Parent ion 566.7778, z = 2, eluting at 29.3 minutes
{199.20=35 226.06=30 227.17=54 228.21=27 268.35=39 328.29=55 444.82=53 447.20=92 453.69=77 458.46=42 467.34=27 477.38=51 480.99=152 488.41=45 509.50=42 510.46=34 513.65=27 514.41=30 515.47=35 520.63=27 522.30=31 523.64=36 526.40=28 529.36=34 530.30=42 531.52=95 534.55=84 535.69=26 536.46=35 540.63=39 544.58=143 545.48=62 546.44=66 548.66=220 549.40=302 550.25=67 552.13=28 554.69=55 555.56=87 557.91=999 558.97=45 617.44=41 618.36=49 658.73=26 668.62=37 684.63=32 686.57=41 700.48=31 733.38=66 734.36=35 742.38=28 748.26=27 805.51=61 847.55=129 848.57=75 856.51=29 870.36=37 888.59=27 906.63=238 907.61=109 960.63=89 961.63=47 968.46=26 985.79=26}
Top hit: ATLNDEDLNK
P(correct): 98%
Next best: -
Modified residues: none | Elemental formula: C46H77N13O20 | Monoisotopic mass: 1131.5408 Da | Precursor error: +0.2 ppm | Share of listed intensity explained: 39% | Order taken from the database: E6-K10
Peak identities:
618.36,y5
733.38,y6
847.55,y7
960.63,y8
480.99,y8++
531.52,y9++
515.47,b5
268.35,b3-H2O
742.38,b7-NH3
968.46,b9-H2O
557.91,precursor-H2O++
734.36,y6 iso1
848.57,y7 iso1
961.63,y8 iso1

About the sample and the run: The sample under study is from Clostridioides difficile 050-P50-2011. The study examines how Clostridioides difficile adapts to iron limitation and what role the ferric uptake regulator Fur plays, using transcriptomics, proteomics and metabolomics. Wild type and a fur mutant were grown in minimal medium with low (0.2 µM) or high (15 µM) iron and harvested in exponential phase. Sample conditions: material: cells (cytoplasmic proteome); genotype: wild type; treatment: high iron; dose: 15 µM iron; time: exponential growth phase; medium: Clostridium difficile minimal medium (CDMM). The proteins underwent trypsin digestion. Note that the data were acquired on LTQ Orbitrap Elite with CID fragmentation. Fragment tolerance: 0.5 m/z.